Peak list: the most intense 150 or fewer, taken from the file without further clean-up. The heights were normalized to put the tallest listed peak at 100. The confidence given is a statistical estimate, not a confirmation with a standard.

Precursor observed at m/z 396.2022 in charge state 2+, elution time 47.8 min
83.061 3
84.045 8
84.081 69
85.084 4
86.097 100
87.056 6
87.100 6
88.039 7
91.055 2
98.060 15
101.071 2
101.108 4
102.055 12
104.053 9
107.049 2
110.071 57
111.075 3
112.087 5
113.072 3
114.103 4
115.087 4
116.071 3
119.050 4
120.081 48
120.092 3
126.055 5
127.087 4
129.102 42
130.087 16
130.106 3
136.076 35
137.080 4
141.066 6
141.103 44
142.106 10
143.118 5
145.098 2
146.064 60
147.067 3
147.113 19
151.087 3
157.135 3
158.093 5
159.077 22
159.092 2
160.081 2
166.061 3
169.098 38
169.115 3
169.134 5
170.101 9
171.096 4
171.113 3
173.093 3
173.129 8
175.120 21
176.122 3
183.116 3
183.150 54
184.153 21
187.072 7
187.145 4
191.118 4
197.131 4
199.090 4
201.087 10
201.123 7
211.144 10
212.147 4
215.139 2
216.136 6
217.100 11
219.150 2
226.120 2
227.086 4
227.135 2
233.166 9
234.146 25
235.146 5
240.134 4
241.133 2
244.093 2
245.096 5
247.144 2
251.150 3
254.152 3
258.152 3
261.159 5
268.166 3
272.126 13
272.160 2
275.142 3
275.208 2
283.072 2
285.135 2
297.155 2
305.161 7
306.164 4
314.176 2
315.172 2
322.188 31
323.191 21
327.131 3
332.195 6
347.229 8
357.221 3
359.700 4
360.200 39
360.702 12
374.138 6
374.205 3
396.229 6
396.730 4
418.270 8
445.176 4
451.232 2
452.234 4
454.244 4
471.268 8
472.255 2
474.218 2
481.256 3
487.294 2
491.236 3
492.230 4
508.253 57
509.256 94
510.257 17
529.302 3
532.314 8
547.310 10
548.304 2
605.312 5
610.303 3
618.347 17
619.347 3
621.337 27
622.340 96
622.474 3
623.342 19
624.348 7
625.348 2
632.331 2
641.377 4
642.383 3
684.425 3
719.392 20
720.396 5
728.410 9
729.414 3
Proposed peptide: (ac)-MAEAISK (leaning)
Interpreted peaks: 84.045 is immonium E-H2O, 84.081 is immonium K-NH3, 85.084 is immonium K-NH3+i, 86.097 is immonium L/I, 87.100 is immonium L/I+i, 101.108 is immonium K, 102.055 is immonium E, 104.053 is immonium M, 129.102 is y1-H2O, 130.087 is y1-NH3, 130.106 is y1-H2O+i, 146.064 is a1, 147.067 is a1+i, 147.113 is y1, 201.123 is y4-NH3²⁺, 216.136 is y2-H2O, 217.100 is a2, 227.086 is b2-H2O, 234.146 is y2, 235.146 is y2+i, 245.096 is b2, 254.152 is int AIS-H2O, 272.126 is int AEA, 272.160 is int AIS, 347.229 is y3, 374.138 is b3, 418.270 is y4, 445.176 is b4, 529.302 is y5-H2O, 547.310 is y5, 618.347 is y6, 619.347 is y6+i

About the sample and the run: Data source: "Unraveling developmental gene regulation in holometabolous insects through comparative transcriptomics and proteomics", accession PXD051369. In terms of species, the sample is from Bombyx mori. The digesting enzyme was trypsin. Fragmentation was carried out by HCD, with Orbitrap Exploris 480 as the instrument.